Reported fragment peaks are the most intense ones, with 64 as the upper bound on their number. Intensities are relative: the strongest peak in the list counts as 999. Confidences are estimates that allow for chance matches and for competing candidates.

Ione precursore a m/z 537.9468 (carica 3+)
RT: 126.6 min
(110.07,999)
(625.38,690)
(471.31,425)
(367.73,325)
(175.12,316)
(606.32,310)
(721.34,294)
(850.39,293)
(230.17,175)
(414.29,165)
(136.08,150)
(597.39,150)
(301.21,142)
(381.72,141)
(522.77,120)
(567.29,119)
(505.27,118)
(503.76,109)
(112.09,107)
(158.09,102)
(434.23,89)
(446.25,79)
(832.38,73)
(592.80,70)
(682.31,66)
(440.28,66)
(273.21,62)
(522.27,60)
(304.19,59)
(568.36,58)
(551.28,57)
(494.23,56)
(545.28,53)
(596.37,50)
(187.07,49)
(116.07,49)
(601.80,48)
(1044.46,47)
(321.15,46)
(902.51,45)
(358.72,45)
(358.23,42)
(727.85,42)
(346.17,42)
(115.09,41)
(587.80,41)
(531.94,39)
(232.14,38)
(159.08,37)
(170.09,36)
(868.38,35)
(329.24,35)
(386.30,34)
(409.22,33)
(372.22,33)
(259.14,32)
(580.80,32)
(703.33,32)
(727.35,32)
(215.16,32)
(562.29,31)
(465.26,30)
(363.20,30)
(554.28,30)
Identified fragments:
110.07 → Imm-H
112.09 → Imm-R-NH3
158.09 → y1-NH3
159.08 → int AS
175.12 → y1
230.17 → cleaved tag
259.14 → y2-NH3
273.21 → a1
301.21 → b1
346.17 → y3-NH3
363.20 → y3
381.72 → b6^2+
386.30 → a2
414.29 → b2
434.23 → y4
446.25 → b7^2+
471.31 → b3
494.23 → y9^2+
503.76 → b8^2+
505.27 → y5
531.94 → parent-H2O^3+
545.28 → b9-H2O^2+
554.28 → b9^2+
568.36 → b4
580.80 → b10-H2O^2+
597.39 → a5
606.32 → y6
625.38 → b5
703.33 → y7-H2O
721.34 → y7
832.38 → y8-H2O
850.39 → y8
1044.46 → y10
Potential peptides: {"[TMT6plex]-ALGPGHEDTAASTR": 0.99}
Modifications: a TMT 6/10/11-plex tag on the N-terminus
Error: -1.8 ppm
Explained intensity: 74%
Protein match: Uncharacterized protein (CHLRE_03g156700v5, A0A2K3DW27)
Position in protein: 909-922
Order not fixed by the main ion series: S12-T13
Looks chimeric with: [TMT6plex]-RAVGEGEDGTAYR (3+, m/z 537.28): y3 409.22, y5 567.29, y6 682.31, y8 868.38

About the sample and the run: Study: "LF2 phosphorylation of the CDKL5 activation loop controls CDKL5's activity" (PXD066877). Source species: Chlamydomonas reinhardtii. The sample: method: TMT 6-plex, Q Exactive Plus. Enzyme used for proteolysis: trypsin. Tandem mass spectra were obtained by HCD.